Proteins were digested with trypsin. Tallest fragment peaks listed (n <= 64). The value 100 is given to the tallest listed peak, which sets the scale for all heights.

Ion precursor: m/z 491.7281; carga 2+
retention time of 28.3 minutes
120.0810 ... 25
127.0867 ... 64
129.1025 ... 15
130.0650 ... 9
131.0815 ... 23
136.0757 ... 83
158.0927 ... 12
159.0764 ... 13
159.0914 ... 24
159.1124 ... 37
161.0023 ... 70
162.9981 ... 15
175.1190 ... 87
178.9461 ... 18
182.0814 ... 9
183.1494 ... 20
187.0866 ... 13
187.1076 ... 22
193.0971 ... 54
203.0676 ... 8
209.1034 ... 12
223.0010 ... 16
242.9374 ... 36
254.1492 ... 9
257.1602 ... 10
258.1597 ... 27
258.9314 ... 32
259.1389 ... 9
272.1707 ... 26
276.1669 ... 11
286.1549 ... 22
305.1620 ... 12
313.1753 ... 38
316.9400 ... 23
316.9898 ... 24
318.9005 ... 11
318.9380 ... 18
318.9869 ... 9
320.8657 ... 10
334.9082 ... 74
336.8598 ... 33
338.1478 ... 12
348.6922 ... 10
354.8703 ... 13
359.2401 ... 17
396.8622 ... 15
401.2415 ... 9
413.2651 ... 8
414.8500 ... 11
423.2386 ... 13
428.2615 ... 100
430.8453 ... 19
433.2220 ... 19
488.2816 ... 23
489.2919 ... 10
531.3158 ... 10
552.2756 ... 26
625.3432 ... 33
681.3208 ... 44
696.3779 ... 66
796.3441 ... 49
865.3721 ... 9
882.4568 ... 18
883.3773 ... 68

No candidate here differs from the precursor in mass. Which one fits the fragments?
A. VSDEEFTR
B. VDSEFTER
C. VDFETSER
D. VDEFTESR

A; VSDEEFTR. Matched b and y ion counts: 8 for A, 4 for B, 2 for C and 2 for D.

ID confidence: almost certain, 99%
Labelled peaks: 120.08 is Imm-F, 158.09 is y1-NH3, 159.11 is a2, 175.12 is y1, 187.11 is b2, 258.16 is y2-H2O, 259.14 is y2-NH3, 276.17 is y2, 423.24 is y3, 552.28 is y4, 681.32 is y5, 796.34 is y6, 865.37 is y7-H2O, 883.38 is y7